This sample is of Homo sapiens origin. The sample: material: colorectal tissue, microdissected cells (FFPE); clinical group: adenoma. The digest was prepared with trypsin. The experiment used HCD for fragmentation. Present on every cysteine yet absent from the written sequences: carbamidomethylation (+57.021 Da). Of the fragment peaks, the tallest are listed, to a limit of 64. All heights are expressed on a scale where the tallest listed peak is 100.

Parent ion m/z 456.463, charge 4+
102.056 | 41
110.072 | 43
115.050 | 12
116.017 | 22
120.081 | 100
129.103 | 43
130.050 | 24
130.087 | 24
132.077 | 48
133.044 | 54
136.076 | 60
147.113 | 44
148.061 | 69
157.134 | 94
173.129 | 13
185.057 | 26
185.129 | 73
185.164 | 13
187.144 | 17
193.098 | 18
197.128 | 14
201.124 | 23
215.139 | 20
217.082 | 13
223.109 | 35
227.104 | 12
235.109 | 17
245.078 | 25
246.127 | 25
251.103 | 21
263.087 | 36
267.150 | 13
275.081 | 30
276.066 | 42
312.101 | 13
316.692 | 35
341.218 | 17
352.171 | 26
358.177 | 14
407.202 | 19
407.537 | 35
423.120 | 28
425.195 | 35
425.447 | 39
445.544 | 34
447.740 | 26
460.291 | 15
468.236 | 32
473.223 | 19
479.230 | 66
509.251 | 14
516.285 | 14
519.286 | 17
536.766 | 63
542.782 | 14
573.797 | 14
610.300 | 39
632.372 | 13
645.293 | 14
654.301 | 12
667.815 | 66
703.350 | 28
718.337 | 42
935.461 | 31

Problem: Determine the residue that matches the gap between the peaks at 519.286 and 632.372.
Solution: A gap of 113.086 fits leucine or isoleucine (L/I), residue mass 113.084.

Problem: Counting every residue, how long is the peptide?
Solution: The peptide is 15 residues long.

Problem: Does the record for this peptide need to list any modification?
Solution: Yes. On the peptide: deamidation on N5.

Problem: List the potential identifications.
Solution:
1. NCLTN[Deamidated]FHGMDLTRDK - confident, 98%

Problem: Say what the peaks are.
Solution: [(120.081, "imm. F"), (667.815, "y11++"), (479.230, "y12+++"), (536.766, "y9++"), (133.044, "imm. C(cam)"), (147.113, "y1"), (110.072, "imm. H"), (129.103, "y1-H2O"), (718.337, "y12++"), (610.300, "y10++"), (316.692, "y5++"), (445.544, "y11+++"), (468.236, "y8++"), (935.461, "y8"), (275.081, "b2"), (130.087, "y1-NH3"), (407.202, "y10+++"), (519.286, "y4"), (358.177, "y9+++"), (632.372, "y5")]

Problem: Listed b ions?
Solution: b2.

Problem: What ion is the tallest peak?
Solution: m/z 120.081 is assigned as imm. F, that is, the immonium ion of phenylalanine.

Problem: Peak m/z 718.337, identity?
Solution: The peak at m/z 718.337 is assigned to y12++, which represents the last 12 residues (TNFHGMDLTRDK), charge 2+.